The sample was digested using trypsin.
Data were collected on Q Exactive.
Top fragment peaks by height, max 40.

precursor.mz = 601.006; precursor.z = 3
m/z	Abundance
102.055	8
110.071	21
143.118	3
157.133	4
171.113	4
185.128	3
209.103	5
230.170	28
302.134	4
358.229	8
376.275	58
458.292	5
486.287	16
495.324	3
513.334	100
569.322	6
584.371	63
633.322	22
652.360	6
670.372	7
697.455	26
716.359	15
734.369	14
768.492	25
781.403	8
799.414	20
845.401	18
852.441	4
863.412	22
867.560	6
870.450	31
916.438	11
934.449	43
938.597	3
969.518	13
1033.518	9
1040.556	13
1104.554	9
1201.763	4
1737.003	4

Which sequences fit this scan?
#1 [TMT6plex]-QQM[Oxidation]TEAVALAHK[TMT6plex]	confident, 99%

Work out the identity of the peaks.
513.334 [y2]; 584.371 [y3]; 376.275 [y1]; 934.449 [b6]; 870.450 [b6-CH4SO]; 230.170 [cleaved tag]; 697.455 [y4]; 768.492 [y5]; 863.412 [b5]; 633.322 [b3]; 110.071 [H immonium]; 799.414 [b5-CH4SO]; 845.401 [b5-H2O]; 486.287 [b2]; 716.359 [b4-H2O]; 734.369 [b4]; 1040.556 [b8-CH4SO]; 969.518 [b7-CH4SO]; 916.438 [b6-H2O]; 1104.554 [b8]; 1033.518 [b7]; 358.229 [b1]; 102.055 [E immonium]; 670.372 [b4-CH4SO]; 569.322 [b3-CH4SO]; 867.560 [y6]; 458.292 [a2]; 209.103 [internal AH]; 157.133 [internal AL-CO]; 171.113 [internal AV]; 302.134 [internal TEA]; 495.324 [y2-H2O]; 185.128 [internal AL]; 938.597 [y7]; 143.118 [internal AV-CO]

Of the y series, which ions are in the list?
y1, y2, y3, y4, y5, y6 and y7.

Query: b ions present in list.
b1, b2, b3, b4, b5, b6, b7 and b8.

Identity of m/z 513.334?
That peak, m/z 513.334, is y2: the last 2 residues (HK), charge 1+.

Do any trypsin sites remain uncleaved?
Count: 0.